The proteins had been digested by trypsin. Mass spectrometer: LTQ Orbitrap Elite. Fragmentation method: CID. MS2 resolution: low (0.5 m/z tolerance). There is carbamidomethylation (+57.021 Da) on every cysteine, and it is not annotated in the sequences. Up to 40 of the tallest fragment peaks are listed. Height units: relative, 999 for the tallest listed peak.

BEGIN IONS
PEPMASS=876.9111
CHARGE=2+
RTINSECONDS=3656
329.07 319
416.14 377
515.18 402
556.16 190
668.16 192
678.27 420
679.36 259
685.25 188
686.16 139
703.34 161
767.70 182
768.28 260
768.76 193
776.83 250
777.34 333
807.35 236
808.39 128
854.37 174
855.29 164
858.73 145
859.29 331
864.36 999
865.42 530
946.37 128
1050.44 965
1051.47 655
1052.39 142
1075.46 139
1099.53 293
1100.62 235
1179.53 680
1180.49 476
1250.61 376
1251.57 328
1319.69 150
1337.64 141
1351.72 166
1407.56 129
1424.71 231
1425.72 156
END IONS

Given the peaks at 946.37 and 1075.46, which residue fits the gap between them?
The spacing comes out at 129.09. That corresponds to glutamate (E), residue mass 129.04.

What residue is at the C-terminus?
Residue: arginine (R).

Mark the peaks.
y3 +GPR: 329.07
y4 +S: 416.14
y5 +V: 515.18
y6 +Y: 678.27
y7 +E: 807.35
y8 +G: 864.36
y9 +W: 1050.44
y10 +E: 1179.53
y11 +A: 1250.61
y12 +T: 1351.72
y14(2+) +SN: 777.34
b7: 703.34
b9 +WG: 946.37
b10 +E: 1075.46
b12 +YV: 1337.64
b13 +S: 1424.71
b6-H2O: 556.16
b7-H2O: 685.25
b13-NH3: 1407.56
y7+i: 808.39
y8+i: 865.42
y9+i: 1051.47
y10+i: 1180.49
y11+i: 1251.57
b13+i: 1425.72

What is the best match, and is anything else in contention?
SISNTAEWGEYVSGPR [firm]

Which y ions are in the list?
y3, y4, y5, y6, y7, y8, y9, y10, y11, y12 and y14.

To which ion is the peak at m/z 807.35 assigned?
The signal at m/z 807.35 is annotated y7: the last 7 residues (EYVSGPR), charge 1+.